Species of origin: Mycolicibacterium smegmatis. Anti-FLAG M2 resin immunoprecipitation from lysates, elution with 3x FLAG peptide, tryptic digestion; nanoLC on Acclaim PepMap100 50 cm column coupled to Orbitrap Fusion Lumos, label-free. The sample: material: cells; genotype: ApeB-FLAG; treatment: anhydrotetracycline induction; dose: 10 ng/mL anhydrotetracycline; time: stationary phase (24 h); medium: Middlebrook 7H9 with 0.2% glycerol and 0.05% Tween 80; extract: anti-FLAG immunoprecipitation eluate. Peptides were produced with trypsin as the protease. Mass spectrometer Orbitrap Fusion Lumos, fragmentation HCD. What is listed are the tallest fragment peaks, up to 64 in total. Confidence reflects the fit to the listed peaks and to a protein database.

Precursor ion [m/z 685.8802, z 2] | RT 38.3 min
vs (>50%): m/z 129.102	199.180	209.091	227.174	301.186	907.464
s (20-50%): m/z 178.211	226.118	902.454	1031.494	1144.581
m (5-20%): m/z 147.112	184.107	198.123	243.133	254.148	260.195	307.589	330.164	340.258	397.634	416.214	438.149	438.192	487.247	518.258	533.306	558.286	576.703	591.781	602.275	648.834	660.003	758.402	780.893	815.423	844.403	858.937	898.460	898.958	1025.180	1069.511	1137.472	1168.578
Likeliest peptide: LLIESGSLAADPGK
Confidence: 0.99
Theoretical neutral mass: 1369.7453 Da | Precursor error: +0.4 ppm | Explained intensity: 48% | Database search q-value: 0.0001 | Protein: Signal transduction histidine-protein kinase/phosphatase MprB (mprB, A0R3I7) | Position in protein: 66-79 | Organism: Mycolicibacterium smegmatis
Matched peaks:
129.102: y1-H2O
147.112: y1
199.180: a2
227.174: b2
301.186: y3
330.164: internal IES
340.258: b3
416.214: y4
487.247: y5
558.286: y6
758.402: y8
815.423: y9
902.454: y10
1031.494: y11
1144.581: y12